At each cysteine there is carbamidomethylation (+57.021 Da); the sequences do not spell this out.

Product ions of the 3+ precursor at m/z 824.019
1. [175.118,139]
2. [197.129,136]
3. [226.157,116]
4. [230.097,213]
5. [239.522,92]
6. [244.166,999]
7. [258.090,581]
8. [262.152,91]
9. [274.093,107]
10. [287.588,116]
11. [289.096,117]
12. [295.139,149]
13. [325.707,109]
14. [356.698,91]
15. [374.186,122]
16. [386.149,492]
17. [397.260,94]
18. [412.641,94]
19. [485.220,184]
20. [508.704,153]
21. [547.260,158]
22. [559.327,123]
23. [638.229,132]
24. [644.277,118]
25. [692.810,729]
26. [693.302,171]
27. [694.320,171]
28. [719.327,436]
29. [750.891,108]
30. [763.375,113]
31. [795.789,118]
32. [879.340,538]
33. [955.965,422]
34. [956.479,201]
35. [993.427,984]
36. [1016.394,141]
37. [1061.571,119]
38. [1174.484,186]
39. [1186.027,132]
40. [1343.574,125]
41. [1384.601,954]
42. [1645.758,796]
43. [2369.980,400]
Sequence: VPCQPCSWAPLGTHGCDEWGR [probable, 90%]
Molecular formula: C105H152N32O32S3 | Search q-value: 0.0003 | Protein match: Tumor necrosis factor receptor superfamily member 19L (RELT, Q969Z4) | Residues: 106-126 | Taxon: Homo sapiens | Residues whose order the peaks leave open: V1-P2, C3-Q4, P5-A9, G12-T13, G15-D17, E18-G20
Fragment ions: 175.118 = y1; 197.129 = b2; 230.097 = internal PC-CO; 258.090 = internal PC; 289.096 = internal CQ; 386.149 = internal PCQ; 485.220 = b4; 508.704 = y8 2+; 547.260 = y4; 644.277 = y11 2+; 692.810 = y12 2+; 719.327 = y13-H2O 2+; 879.340 = y7; 993.427 = y17 2+; 1016.394 = y8; 1174.484 = y10; 1384.601 = y12

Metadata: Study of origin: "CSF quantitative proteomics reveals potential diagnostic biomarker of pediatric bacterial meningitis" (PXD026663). Sampled organism(s): Homo sapiens. Proteins were subjected to digestion with trypsin. Data were collected on Q Exactive. Fragments with a clear isotope pattern were recalculated as singly charged ions.